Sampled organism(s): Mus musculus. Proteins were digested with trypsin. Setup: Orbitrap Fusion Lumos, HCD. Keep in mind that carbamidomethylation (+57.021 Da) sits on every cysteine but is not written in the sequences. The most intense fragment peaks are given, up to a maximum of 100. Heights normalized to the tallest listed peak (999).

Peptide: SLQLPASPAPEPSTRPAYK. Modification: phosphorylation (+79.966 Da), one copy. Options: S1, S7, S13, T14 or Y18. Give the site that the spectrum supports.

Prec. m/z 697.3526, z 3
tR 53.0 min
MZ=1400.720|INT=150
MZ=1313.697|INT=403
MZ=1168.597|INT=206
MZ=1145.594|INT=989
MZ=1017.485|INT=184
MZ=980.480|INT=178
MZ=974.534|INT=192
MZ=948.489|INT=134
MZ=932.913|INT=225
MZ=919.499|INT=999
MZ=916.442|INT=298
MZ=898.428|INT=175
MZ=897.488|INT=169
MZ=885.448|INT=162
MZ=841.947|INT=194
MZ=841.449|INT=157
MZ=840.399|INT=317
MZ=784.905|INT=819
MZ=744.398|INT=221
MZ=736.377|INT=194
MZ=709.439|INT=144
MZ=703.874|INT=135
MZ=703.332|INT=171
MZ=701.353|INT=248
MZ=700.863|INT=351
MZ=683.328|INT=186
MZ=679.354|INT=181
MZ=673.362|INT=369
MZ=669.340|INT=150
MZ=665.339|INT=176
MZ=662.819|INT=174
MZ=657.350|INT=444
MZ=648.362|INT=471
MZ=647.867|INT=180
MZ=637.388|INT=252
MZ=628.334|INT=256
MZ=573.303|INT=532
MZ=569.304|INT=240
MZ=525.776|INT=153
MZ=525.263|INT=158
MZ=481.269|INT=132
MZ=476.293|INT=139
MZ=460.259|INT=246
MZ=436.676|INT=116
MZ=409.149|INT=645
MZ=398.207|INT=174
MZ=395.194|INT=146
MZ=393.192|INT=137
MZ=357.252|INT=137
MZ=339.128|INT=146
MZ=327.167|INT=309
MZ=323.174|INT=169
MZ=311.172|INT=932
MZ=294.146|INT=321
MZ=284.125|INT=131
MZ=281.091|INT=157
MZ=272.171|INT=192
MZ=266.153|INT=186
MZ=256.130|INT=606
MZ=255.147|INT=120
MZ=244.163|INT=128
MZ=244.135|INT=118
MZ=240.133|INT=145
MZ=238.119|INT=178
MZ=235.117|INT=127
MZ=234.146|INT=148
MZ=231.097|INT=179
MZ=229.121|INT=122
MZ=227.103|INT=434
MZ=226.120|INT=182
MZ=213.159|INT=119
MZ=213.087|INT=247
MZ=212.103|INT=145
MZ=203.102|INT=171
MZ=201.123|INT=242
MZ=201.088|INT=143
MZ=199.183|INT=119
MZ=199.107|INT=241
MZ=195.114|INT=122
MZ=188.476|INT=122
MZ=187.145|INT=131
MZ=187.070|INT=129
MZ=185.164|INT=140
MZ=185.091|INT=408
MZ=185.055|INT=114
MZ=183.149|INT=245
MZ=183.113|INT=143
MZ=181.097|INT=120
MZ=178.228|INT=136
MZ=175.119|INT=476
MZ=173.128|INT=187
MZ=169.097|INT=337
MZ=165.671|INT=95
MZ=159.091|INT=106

Assigned site S1: S[Phospho]LQLPASPAPEPSTRPAYK. b3 at 409.149, y13++ at 700.863 and y15++ at 784.905 can be explained by S1 but not by S7. The signal assigned to y15++ at 784.905, y8 at 919.499 and y10 at 1145.594 is compatible with S1 and not with S13. With the modification on S1 there is a fit to y15++ at 784.905, y8 at 919.499 and y10 at 1145.594; with it on T14 there is not.

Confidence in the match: 99%
Peak annotations: 919.499 y8, 1145.594 y10, 311.172 b3-H3PO4, 784.905 y15++, 409.149 b3, 256.130 int. PAS, 573.303 y10++, 657.350 y12++, 1313.697 y12, 700.863 y13++, 327.167 int. ASPA, 460.259 y8++, 736.377 y14++, 841.947 b17-H3PO4++, 266.153 int. PAP, 238.119 int. PAS-H2O, 281.091 b2, 841.449 y16++, 1400.720 y13, 395.194 int. PAPE, 183.113 b2-H3PO4